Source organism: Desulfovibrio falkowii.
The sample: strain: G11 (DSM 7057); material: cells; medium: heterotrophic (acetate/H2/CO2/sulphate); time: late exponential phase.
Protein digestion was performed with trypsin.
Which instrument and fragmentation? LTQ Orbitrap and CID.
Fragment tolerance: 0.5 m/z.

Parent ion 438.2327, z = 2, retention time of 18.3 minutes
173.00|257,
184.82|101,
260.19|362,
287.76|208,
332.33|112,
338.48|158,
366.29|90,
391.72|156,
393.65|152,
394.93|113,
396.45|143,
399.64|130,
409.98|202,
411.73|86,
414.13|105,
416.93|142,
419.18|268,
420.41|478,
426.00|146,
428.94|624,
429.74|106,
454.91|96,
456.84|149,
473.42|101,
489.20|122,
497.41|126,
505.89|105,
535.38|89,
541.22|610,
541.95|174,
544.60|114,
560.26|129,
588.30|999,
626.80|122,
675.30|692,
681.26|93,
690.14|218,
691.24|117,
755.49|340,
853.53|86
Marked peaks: 489.20 [y5], 588.30 [y6], 260.19 [a2], 428.94 [parent-H2O++]
Ranked matches:
- C[+71.0371]IVAEAAK (likely, 70%)
Precursor neutral mass: 874.451 Da